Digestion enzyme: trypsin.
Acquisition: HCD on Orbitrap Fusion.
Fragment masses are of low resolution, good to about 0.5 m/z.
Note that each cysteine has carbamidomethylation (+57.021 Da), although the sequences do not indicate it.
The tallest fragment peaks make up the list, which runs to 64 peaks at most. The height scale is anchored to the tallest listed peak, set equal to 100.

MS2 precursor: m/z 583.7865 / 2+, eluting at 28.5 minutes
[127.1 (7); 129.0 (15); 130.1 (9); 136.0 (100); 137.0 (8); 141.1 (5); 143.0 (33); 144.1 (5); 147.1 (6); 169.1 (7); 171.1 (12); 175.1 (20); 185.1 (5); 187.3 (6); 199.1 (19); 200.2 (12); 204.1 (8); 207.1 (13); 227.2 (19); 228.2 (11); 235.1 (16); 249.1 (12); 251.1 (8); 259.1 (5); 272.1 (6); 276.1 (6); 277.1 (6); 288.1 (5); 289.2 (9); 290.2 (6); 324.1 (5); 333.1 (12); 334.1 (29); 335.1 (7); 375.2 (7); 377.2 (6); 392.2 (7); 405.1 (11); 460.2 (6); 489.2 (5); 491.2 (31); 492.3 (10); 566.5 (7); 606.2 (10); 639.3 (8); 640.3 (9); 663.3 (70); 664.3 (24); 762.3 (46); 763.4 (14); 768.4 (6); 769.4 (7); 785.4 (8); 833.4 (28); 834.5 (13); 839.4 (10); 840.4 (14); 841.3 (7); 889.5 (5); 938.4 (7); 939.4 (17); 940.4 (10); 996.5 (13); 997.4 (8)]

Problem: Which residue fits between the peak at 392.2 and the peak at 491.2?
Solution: Between the peaks lies a gap of 99.0, matching valine (V), for which the residue mass is 99.1.

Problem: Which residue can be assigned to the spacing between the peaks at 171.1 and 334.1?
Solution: The interval measures 163.0 and matches tyrosine (Y), residue mass 163.1.

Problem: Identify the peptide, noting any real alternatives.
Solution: GIYAVGDVCGR 99%

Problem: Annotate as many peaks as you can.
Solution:
136.0 imm Y
143.0 a2+
171.1 b2+
175.1 y1+
334.1 b3+
375.2 y3-NH3+
377.2 a4+
392.2 y3+
405.1 b4+
491.2 y4+
492.3 y4+ isotope
606.2 y5+
663.3 y6+
664.3 y6+ isotope
762.3 y7+
763.4 y7+ isotope
833.4 y8+
834.5 y8+ isotope
996.5 y9+
997.4 y9+ isotope

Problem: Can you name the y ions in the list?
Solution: y1, y3, y4, y5, y6, y7, y8 and y9.

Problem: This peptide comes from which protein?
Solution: Glutathione reductase (GSR, A0A8D1Q9F8), residues 366 to 376 (other genes whose proteins hold it: 7).